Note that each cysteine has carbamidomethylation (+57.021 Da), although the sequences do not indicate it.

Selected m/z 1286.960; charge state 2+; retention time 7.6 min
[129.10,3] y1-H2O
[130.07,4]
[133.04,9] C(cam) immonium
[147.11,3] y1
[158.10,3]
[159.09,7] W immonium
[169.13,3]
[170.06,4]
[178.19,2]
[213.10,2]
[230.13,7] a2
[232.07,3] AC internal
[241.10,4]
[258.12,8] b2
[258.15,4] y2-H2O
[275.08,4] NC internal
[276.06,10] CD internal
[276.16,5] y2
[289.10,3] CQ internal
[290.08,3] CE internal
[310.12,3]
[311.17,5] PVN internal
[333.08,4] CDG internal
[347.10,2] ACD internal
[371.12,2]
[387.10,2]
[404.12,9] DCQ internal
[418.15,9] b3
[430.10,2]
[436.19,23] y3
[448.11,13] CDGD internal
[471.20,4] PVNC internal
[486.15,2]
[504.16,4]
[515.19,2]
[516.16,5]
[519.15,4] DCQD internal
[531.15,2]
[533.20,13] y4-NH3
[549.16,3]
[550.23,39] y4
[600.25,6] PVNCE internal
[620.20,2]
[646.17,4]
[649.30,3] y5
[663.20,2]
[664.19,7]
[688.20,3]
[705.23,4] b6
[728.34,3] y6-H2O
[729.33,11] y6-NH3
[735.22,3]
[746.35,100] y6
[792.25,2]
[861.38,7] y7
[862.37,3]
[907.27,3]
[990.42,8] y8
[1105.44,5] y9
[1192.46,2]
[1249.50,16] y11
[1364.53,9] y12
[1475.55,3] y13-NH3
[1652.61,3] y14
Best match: WACDGDTDCQDGSDEDPVNCEK (confidence 99%)
PTMs: only the fixed ones
Theoretical neutral mass: 2571.9061 Da
Explained intensity: 82%
Cleavages seen: 15 of 21
Neutral mass: 2571.905 Da
Residues whose order the peaks leave open: W1-A2, D4-D6, T7-D8, C9-Q10, G12-S13

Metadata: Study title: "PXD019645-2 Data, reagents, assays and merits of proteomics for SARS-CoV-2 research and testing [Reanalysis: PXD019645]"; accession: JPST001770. enzyme=trypsin. Mass spectrometer: Orbitrap Fusion Lumos.